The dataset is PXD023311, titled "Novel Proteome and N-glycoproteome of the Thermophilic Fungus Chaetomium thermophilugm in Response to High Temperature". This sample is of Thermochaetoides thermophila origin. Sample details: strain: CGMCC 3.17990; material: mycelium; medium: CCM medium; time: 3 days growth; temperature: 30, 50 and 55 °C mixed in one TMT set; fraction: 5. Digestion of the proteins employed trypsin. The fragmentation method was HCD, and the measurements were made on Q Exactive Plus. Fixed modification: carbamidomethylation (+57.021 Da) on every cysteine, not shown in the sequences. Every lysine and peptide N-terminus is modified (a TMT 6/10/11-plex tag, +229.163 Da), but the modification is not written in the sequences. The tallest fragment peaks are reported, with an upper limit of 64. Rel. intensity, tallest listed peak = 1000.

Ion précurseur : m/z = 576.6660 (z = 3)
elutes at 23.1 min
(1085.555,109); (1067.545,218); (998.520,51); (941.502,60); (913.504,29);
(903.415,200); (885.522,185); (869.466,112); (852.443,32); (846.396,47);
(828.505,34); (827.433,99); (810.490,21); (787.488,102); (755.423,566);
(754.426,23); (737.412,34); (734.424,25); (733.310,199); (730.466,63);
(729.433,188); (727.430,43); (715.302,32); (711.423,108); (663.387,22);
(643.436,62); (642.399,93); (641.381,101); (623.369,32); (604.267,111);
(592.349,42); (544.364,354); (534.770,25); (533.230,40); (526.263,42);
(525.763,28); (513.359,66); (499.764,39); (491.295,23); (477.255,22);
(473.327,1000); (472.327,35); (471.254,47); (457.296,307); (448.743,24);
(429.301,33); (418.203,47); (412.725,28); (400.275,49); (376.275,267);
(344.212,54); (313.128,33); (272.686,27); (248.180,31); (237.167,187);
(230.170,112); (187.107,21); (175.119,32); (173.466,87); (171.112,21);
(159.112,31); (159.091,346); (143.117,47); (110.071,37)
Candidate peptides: {"NLPSNWGSVAPK": "99%"}
PTMs: only the fixed ones; Theoretical neutral mass: 1726.9772 Da; Share of listed intensity explained: 65%; Bond coverage: 10 of 11; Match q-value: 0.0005; Species: Chaetomium thermophilum; Neutral mass: 1726.976 Da; Stretches of unproven order: P3-S4
Labelled peaks: y1 at 376.275; y2 at 473.327; y2^2 at 237.167; y3 at 544.364; y3^2 at 272.686; y4 at 643.436; y5 at 730.466; y6 at 787.488; b1 at 344.212; b2 at 457.296; b4 at 641.381; b5 at 755.423; b6 at 941.502; b7 at 998.520; b8 at 1085.555; b4-H2O at 623.369; b5-H2O at 737.412; b8-H2O at 1067.545; a2 at 429.301; a5 at 727.430; a6 at 913.504; internal VA-CO at 143.117; internal SV-CO at 159.112; internal VA at 171.112; internal SV at 187.107; immonium W at 159.091; whole tag at 230.170
Probable second peptide in the scan: AVLESVGIEADNER (3+, m/z 577.64): y1 at 175.119; b2 at 400.275; y3 at 418.203; b3 at 513.359; y4 at 533.230; y5 at 604.267; b4 at 642.399; b5 at 729.433; y6 at 733.310; b6 at 828.505; y7 at 846.396; b7 at 885.522; y8 at 903.415